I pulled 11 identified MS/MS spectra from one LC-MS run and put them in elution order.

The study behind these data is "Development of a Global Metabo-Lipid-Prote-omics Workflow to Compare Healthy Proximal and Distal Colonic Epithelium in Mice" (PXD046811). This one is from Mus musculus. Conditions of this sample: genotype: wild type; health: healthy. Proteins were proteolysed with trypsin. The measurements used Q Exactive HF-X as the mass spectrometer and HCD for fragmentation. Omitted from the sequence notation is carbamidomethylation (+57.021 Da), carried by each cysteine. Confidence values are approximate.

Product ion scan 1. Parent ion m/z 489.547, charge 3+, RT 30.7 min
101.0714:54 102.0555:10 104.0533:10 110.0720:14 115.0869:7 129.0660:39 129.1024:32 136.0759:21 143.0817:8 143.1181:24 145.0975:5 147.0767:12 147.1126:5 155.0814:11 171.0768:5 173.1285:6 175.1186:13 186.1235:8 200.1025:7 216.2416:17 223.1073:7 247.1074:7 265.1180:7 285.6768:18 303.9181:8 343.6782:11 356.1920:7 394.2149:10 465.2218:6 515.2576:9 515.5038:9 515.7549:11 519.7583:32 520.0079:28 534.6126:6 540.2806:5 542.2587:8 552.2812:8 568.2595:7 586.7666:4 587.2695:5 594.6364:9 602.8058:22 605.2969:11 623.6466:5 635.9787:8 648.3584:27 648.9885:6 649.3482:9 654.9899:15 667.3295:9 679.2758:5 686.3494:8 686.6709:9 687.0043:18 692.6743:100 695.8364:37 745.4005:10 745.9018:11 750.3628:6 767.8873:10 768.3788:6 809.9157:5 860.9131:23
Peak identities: 101.0714 [immonium Q] | 102.0555 [a1] | 104.0533 [immonium M] | 175.1186 [y1] | 568.2595 [y9++] | 679.2758 [y5]
First choice: EAMAQKEDMEER
Chance of being right: 90%

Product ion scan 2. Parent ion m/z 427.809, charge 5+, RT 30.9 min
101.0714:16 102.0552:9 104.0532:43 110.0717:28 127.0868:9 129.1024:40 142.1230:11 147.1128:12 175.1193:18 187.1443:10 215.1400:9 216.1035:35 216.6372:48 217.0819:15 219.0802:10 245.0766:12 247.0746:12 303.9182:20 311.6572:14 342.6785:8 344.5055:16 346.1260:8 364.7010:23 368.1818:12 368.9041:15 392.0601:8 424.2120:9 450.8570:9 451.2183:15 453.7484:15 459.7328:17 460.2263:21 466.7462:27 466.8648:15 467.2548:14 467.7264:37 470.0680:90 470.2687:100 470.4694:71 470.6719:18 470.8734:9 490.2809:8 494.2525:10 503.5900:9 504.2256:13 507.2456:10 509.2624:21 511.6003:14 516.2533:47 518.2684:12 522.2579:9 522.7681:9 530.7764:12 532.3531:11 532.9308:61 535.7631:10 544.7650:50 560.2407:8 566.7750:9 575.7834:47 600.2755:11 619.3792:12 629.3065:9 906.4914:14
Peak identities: 101.0714 [immonium Q] | 102.0552 [immonium E] | 110.0717 [immonium H] | 175.1193 [y1] | 216.6372 [y3++] | 342.6785 [y5++] | 344.5055 [y8+++] | 368.1818 [b6++] | 424.2120 [y6++] | 451.2183 [b8-H2O++] | 460.2263 [b8++] | 467.7264 [y7++] | 507.2456 [y8-H2O++] | 516.2533 [y8++] | 535.7631 [y9-H2O++] | 544.7650 [y9++] | 600.2755 [y10-NH3++]
First choice: KEWHGPPSQGPSYHDTRR
Chance of being right: 99%

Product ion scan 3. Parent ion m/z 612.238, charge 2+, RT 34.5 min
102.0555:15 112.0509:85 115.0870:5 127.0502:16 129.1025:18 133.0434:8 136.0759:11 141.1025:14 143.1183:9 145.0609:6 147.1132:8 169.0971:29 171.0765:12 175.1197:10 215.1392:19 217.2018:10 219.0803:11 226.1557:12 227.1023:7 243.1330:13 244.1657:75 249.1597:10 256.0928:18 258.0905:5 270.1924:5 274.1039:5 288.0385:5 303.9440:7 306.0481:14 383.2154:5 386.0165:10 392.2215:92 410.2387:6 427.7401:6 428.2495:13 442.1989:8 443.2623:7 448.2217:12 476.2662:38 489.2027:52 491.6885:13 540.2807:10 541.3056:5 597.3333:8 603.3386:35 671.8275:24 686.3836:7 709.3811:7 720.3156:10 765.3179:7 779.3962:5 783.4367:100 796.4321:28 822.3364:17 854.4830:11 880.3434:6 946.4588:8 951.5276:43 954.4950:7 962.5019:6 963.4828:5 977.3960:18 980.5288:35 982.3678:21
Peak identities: 102.0555 [immonium E] | 133.0434 [immonium C(cam)] | 175.1197 [y1] | 219.0803 [a2] | 489.2027 [y8++] | 720.3156 [y6] | 880.3434 [y7] | 977.3960 [y8]
First choice: DMPCEEETGR
Chance of being right: 90%

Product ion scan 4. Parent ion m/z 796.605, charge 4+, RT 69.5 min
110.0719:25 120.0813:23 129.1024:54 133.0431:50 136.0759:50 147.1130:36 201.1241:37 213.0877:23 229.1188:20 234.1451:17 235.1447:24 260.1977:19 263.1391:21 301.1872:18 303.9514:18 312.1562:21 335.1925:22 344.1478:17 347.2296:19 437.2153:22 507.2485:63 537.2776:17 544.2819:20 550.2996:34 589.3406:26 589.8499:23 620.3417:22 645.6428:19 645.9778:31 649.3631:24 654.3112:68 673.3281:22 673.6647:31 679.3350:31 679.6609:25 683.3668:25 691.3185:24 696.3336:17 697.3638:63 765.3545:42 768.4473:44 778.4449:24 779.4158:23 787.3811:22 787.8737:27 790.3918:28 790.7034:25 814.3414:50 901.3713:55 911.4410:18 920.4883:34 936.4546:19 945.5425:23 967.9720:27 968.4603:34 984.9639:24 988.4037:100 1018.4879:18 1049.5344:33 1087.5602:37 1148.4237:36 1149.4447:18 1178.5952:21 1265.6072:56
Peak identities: 110.0719 [immonium H] | 120.0813 [immonium F] | 129.1024 [y1-H2O] | 133.0431 [immonium C(cam)] | 136.0759 [immonium Y] | 147.1130 [y1] | 335.1925 [y3] | 507.2485 [y5] | 645.6428 [b16+++] | 645.9778 [b16+++ isotope] | 654.3112 [y6] | 679.3350 [b17+++] | 790.7034 [b20+++] | 814.3414 [y7] | 901.3713 [y8] | 967.9720 [b16++] | 988.4037 [y9] | 1018.4879 [b17++] | 1148.4237 [y10]
First choice: LPM[+15.9949]PYLKDELHHSGWNTCSSCFGDSTK
Chance of being right: 85%

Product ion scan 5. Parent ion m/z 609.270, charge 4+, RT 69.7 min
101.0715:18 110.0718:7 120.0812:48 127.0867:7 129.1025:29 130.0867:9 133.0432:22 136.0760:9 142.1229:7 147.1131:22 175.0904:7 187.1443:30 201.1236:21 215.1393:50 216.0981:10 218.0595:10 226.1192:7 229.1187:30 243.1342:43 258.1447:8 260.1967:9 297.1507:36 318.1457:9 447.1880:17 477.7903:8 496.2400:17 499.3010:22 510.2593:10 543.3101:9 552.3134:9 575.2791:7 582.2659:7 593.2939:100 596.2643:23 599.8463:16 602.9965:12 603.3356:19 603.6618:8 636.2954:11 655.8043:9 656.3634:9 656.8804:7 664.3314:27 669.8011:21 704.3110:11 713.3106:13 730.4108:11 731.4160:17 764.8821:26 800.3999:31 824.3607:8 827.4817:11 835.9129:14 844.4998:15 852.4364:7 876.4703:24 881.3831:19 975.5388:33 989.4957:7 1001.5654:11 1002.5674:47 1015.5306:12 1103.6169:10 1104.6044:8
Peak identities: 101.0715 [immonium Q] | 110.0718 [immonium H] | 120.0812 [immonium F] | 129.1025 [y1-H2O] | 130.0867 [y1-NH3] | 133.0432 [immonium C(cam)] | 136.0760 [immonium Y] | 147.1131 [y1] | 226.1192 [internal APG] | 258.1447 [y2-H2O] | 297.1507 [y5++] | 318.1457 [internal PGY] | 447.1880 [internal PGYE] | 496.2400 [y4] | 575.2791 [y5-H2O] | 593.2939 [y5] | 596.2643 [b9++] | 636.2954 [b5-NH3] | 664.3314 [y6] | 669.8011 [b10++] | 704.3110 [b11-H2O++] | 713.3106 [b11++] | 824.3607 [y7] | 881.3831 [y8]
First choice: INHCKFDEFFSQGCAPGYEK
Chance of being right: 99%

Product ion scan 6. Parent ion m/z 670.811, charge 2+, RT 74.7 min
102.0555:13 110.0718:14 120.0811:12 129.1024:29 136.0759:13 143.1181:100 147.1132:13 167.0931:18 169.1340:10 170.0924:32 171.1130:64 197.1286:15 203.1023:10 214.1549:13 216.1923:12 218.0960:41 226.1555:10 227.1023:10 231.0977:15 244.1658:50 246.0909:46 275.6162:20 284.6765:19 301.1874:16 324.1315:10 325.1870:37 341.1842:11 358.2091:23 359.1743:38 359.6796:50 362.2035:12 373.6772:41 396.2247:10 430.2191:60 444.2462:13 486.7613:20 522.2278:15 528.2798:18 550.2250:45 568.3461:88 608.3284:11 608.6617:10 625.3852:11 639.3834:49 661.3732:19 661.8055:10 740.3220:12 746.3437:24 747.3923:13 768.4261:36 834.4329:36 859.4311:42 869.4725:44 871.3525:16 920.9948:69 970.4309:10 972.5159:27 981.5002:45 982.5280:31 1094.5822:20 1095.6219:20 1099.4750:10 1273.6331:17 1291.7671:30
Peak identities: 102.0555 [immonium E] | 120.0811 [immonium F] | 214.1549 [a2] | 661.8055 [precursor-H2O++] | 740.3220 [y6] | 871.3525 [y7] | 970.4309 [y8] | 1099.4750 [y9]
First choice: QIEVMDDFSTR
Chance of being right: 90%
Further peaks fit a co-eluting peptide: NMLFSGTNIASGK, 2+, precursor 670.34. Ions: 147.1132 [y1] | 246.0909 [b2] | 359.1743 [b3] | 362.2035 [y4] | 834.4329 [y9] | 981.5002 [y10] | 1094.5822 [y11]

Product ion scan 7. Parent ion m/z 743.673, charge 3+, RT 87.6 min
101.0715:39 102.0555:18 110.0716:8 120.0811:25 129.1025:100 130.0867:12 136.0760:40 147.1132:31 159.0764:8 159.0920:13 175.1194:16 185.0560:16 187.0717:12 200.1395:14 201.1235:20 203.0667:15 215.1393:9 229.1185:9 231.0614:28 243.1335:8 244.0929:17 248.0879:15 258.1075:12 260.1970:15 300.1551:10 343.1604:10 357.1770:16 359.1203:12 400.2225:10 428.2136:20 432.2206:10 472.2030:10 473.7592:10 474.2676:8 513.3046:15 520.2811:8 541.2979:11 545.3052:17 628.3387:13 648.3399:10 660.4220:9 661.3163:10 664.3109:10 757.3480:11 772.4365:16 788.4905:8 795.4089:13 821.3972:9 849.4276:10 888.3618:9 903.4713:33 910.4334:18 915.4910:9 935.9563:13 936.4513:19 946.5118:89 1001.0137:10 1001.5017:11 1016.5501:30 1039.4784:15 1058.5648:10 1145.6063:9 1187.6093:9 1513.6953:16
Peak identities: 101.0715 [immonium Q] | 102.0555 [immonium E] | 120.0811 [immonium F] | 129.1025 [y1-H2O] | 130.0867 [y1-NH3] | 147.1132 [y1] | 203.0667 [a2] | 231.0614 [b2] | 260.1970 [y2] | 359.1203 [b3] | 520.2811 [y4] | 648.3399 [y5] | 757.3480 [y12++] | 795.4089 [y6] | 821.3972 [y13++] | 910.4334 [y7] | 935.9563 [y16++] | 936.4513 [y16++ isotope] | 1039.4784 [y8] | 1513.6953 [y12]
First choice: DDQGTAKPFTEEDFQEMIK
Chance of being right: 99%
Further peaks fit a co-eluting peptide: VDQEIMNIIQER, 2+, precursor 744.38. Ions: 175.1194 [y1] | 343.1604 [b3] | 432.2206 [y3] | 472.2030 [b4] | 545.3052 [y4] | 772.4365 [y6] | 903.4713 [y7] | 1145.6063 [y9]

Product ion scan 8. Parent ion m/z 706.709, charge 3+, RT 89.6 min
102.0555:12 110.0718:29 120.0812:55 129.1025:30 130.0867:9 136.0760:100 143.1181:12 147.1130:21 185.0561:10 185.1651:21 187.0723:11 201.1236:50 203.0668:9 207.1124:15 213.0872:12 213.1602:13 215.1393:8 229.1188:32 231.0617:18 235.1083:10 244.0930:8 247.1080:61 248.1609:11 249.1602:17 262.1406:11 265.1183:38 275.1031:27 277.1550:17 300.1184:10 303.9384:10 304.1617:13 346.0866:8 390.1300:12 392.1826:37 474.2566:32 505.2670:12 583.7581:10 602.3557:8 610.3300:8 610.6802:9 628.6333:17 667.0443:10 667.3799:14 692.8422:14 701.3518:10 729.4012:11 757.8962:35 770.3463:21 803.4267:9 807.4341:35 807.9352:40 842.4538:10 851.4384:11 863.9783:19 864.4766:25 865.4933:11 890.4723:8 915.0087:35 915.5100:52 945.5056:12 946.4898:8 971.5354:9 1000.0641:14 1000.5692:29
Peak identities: 102.0555 [immonium E] | 110.0718 [immonium H] | 129.1025 [y1-H2O] | 130.0867 [y1-NH3] | 136.0760 [immonium Y] | 147.1130 [y1] | 201.1236 [a2] | 229.1188 [b2] | 248.1609 [y2] | 392.1826 [b3] | 474.2566 [y4] | 505.2670 [b4] | 602.3557 [y5] | 692.8422 [y11-NH3++] | 701.3518 [y11++] | 757.8962 [y12++] | 807.4341 [y13++] | 807.9352 [y13++ isotope] | 863.9783 [y14++] | 864.4766 [y14++ isotope] | 945.5056 [y15++]
First choice: DLYLVLQEEYHLKPETK
Chance of being right: 99%

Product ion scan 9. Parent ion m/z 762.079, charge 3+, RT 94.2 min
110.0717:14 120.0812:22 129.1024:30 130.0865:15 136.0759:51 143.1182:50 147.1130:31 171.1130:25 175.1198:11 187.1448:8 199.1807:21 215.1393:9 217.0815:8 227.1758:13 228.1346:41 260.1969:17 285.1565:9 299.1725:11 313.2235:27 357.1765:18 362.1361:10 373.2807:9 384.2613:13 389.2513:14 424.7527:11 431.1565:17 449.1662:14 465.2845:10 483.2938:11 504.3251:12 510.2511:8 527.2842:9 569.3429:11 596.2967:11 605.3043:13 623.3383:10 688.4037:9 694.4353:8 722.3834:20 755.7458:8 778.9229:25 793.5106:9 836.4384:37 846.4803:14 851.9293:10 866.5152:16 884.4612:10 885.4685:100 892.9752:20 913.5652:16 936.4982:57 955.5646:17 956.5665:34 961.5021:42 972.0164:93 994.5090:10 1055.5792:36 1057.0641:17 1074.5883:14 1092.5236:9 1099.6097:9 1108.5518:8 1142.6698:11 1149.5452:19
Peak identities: 129.1024 [y1-H2O] | 130.0865 [y1-NH3] | 147.1130 [y1] | 424.7527 [b8-H2O++] | 483.2938 [b9++] | 569.3429 [b5] | 866.5152 [b8] | 1092.5236 [y10] | 1149.5452 [y11]
First choice: KQNVVPTVVAVGGDVDMDVLTK
Chance of being right: 90%
Further peaks fit a co-eluting peptide: IITHPNFNGNTLDNDIMLIK, 3+, precursor 761.73. Ions: 227.1758 [b2] | 260.1969 [y2] | 373.2807 [y3] | 465.2845 [b4] | 504.3251 [y4] | 846.4803 [y7] | 961.5021 [y8] | 994.5090 [b9] | 1074.5883 [y9] | 1108.5518 [b10]

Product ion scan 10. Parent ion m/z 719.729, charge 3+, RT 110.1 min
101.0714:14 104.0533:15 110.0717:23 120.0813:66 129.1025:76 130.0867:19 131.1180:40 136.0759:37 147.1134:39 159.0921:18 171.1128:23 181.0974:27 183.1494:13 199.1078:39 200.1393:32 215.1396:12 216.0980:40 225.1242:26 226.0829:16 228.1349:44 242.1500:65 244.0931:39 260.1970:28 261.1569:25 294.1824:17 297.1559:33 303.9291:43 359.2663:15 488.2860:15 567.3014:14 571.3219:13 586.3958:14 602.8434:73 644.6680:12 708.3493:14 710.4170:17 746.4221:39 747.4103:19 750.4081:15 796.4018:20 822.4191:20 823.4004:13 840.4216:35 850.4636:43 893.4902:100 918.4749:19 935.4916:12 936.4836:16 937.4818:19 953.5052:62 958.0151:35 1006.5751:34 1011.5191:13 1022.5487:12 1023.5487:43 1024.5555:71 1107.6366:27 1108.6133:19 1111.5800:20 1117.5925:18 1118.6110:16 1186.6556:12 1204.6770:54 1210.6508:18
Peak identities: 120.0813 [immonium F] | 129.1025 [y1-H2O] | 130.0867 [y1-NH3] | 147.1134 [y1] | 171.1128 [internal PT-CO] | 181.0974 [internal PT-H2O] | 199.1078 [internal PT] | 200.1393 [internal NI-CO] | 215.1396 [internal TI] | 216.0980 [a2] | 226.0829 [b2-H2O] | 228.1349 [internal NI] | 244.0931 [b2] | 260.1970 [y2] | 359.2663 [y3] | 567.3014 [b11-H2O++] | 586.3958 [y5] | 602.8434 [y10++] | 746.4221 [y6] | 822.4191 [b8-H2O] | 823.4004 [b8-NH3] | 840.4216 [b8] | 893.4902 [y7] | 935.4916 [b9-H2O] | 936.4836 [b9-NH3] | 937.4818 [b9-NH3 isotope] | 953.5052 [b9] | 1006.5751 [y8] | 1107.6366 [y9] | 1186.6556 [y10-H2O] | 1204.6770 [y10]
First choice: NEGNKPLSLPTIFCNIVLK
Chance of being right: 99%

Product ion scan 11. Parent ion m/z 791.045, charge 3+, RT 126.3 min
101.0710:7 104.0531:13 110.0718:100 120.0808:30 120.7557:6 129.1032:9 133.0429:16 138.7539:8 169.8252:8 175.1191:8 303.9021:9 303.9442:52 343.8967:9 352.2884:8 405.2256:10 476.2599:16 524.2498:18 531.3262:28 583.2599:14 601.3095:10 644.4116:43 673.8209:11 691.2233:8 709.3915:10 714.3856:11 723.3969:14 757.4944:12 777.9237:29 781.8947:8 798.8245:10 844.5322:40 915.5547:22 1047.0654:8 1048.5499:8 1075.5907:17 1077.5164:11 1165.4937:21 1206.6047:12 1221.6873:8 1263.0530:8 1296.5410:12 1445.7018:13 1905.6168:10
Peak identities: 104.0531 [immonium M] | 110.0718 [immonium H] | 120.0808 [immonium F] | 133.0429 [immonium C(cam)] | 175.1191 [y1] | 531.3262 [y5] | 583.2599 [b10++] | 644.4116 [y6] | 757.4944 [y7] | 798.8245 [b14-H2O++] | 844.5322 [y8] | 915.5547 [y9] | 1075.5907 [y10] | 1165.4937 [b10] | 1296.5410 [b11]
First choice: LGSHTMDFFEMCASLITALAR
Chance of being right: 90%